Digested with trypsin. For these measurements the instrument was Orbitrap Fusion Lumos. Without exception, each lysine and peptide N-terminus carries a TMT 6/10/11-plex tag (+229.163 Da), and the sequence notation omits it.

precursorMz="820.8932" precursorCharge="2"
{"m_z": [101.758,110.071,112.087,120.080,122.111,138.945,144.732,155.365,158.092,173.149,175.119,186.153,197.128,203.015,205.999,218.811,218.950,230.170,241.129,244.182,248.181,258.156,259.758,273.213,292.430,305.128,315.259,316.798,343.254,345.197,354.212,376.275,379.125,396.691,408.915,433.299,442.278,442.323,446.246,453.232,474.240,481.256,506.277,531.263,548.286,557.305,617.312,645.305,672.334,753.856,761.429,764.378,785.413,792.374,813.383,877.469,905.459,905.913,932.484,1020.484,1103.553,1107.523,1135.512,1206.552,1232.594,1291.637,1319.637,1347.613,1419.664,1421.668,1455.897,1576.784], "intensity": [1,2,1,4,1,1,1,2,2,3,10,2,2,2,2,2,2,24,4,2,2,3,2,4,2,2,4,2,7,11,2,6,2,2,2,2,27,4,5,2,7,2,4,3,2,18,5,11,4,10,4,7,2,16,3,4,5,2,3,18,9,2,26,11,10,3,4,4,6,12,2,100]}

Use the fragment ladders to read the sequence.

The precursor is at m/z 820.8932, its charge is 2+, and its neutral mass is 1639.772 Da.

In the b series, reading runs from the N-terminus and begins at a proton (1.007):
b1 345.197: +344.190 = D with the terminal +229.16
b2 474.240: +129.043 = E
b3 531.263: +57.023 = G
b4 645.305: +114.042 = N
b5 792.374: +147.069 = F
b6 905.459: +113.085 = L/I
b7 1020.484: +115.025 = D
b8 1135.512: +115.028 = D
b9 1206.552: +71.040 = A
b10 1319.637: +113.085 = L/I
Difference between MH+ less water and the last b ion: 303.13 = a gap that may be M(+15.99) + R (this step gives no order)

Sequence with mass gaps: DEGNFLDDAL{303.13}. L stands for leucine or isoleucine, which have the same mass.

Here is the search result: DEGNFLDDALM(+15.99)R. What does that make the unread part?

Gap 303.13 -> M(+15.99)R (303.137)
Its calculated mass is 1639.771 Da, and the precursor gives 1639.772.

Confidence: firm, 99%
Peak assignments: 112.087 = Imm-R-NH3, 120.080 = Imm-F, 158.092 = y1-NH3, 175.119 = y1, 230.170 = tag ion, 258.156 = y2-CH4SO, 305.128 = y2-NH3, 345.197 = b1, 442.278 = y4-CH4SO, 446.246 = a2, 474.240 = b2, 506.277 = y4, 531.263 = b3, 557.305 = y5-CH4SO, 617.312 = a4, 645.305 = b4, 672.334 = y6-CH4SO, 764.378 = a5, 785.413 = y7-CH4SO, 792.374 = b5, 877.469 = a6, 905.459 = b6, 932.484 = y8-CH4SO, 1020.484 = b7, 1103.553 = y10-CH4SO, 1107.523 = a8, 1135.512 = b8, 1206.552 = b9, 1232.594 = y11-CH4SO, 1291.637 = a10, 1319.637 = b10